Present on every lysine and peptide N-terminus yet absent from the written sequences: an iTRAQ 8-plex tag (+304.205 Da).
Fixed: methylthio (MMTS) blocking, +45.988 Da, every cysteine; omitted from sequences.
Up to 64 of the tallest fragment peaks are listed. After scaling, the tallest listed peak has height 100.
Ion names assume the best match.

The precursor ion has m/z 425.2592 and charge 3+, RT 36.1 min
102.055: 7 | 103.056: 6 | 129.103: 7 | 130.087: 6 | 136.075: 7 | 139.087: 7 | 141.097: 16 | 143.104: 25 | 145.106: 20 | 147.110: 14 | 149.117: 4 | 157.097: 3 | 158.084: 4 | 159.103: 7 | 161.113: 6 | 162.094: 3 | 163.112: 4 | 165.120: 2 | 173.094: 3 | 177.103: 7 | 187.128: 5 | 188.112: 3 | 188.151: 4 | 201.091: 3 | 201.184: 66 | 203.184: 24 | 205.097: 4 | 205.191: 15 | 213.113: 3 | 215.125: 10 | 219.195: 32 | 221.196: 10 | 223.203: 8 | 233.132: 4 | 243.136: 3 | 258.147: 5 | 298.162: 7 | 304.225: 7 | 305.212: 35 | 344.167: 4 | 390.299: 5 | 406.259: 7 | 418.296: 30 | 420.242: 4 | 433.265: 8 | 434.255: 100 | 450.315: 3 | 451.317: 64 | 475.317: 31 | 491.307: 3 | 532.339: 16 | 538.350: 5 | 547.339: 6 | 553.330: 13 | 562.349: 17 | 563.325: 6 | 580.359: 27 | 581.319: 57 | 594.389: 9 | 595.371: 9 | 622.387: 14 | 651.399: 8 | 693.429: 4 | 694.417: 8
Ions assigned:
y1 451.317
intact tag 305.212
b2 475.317
b1 418.296
b3 532.339
y3 595.371
a1 390.299
y2 538.350
Potential peptides:
* LGGFGSK: highly likely, 90%
Modified residues: only the fixed ones | Chemical formula: C44[13C]14H96N14[15N]2O15 | Monoisotopic mass: 1272.7651 Da | Explained intensity: 23% | From protein: Chromodomain-helicase-DNA-binding protein 4 (CHD4, Q14839) | Species: Homo sapiens | Observed mass: 1272.756 Da

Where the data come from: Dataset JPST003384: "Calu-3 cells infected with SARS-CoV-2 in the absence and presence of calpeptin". Material from Homo sapiens was analysed. The sample: strain: Calu-3; material: cells. The peptides come from proteins digested with trypsin. Analysis was carried out on TripleTOF 5600.